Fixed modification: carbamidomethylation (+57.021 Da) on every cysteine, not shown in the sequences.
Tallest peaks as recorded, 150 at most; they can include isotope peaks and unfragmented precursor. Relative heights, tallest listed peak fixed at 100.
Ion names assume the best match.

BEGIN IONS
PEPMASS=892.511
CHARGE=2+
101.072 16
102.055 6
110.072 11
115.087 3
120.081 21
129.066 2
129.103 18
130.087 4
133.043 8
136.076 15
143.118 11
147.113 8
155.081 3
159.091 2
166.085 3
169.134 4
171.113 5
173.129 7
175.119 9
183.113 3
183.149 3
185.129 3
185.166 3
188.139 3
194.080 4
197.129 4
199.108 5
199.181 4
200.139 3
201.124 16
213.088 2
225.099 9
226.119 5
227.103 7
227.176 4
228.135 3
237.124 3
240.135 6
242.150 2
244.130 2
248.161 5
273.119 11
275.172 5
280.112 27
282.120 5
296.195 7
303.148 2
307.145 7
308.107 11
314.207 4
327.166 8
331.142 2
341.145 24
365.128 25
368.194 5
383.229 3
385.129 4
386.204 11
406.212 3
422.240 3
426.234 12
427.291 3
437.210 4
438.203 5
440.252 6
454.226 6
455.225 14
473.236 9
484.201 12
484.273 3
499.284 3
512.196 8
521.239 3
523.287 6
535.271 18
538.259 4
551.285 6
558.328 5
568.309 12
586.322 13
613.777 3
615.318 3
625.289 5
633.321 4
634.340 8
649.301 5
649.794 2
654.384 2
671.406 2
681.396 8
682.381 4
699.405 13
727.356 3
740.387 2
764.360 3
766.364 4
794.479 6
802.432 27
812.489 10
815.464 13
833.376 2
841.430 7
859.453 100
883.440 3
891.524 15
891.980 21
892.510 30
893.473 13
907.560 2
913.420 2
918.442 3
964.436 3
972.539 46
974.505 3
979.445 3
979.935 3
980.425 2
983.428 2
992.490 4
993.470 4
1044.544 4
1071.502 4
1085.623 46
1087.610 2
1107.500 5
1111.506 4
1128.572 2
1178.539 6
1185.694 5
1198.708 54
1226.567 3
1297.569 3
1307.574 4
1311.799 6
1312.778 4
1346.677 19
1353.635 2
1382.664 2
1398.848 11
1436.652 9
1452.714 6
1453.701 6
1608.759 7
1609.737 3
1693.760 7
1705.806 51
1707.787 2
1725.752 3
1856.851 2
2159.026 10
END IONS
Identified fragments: y1 = 147.113; y2 = 248.161; y5 = 535.271; y6 = 634.340; y8 = 802.432; y9 = 859.453; y10 = 972.539; y11 = 1085.623; y12 = 1198.708; y13 = 1311.799; b2 = 201.124; b4 = 386.204; b5 = 473.236; b6 = 586.322; b7 = 699.405; b8 = 812.489; y1-H2O = 129.103; y1-NH3 = 130.087; b2-H2O = 183.113; b3-H2O = 240.135; b4-H2O = 368.194; b5-H2O = 455.225; b6-H2O = 568.309; b7-H2O = 681.396; b7-NH3 = 682.381; b8-H2O = 794.479; b9-H2O = 907.560; a2 = 173.129; a6 = 558.328; a7 = 671.406; parent^2 = 892.510; int LG-CO = 143.118; int GP = 155.081; int LG = 171.113; int II-CO = 199.181; int GPA = 226.119; int II = 227.176; int AVG = 228.135; int SGQ = 273.119; int SII-H2O = 296.195; int SII = 314.207; int PAVGT = 426.234; int SIIL = 427.291; Q immonium = 101.072; E immonium = 102.055
Peptide: LSGQSIILLGPAVGTETK [0.99]
Modified residues: none; Molecular formula: C79H138N20O26; Theoretical neutral mass: 1783.0091 Da; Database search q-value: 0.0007; Species: Gallus gallus; Measured neutral mass: 1783.007 Da; Residues whose order the peaks leave open: L1-S2, G3-Q4, P11-A12, G14-E16

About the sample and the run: The sample comes from Gallus gallus. Sample conditions: material: mitotic chromosome scaffold; silac mix: SMC2 on versus SMC2 off. Protease for the digest: trypsin. Acquisition instrument: LTQ Orbitrap Velos.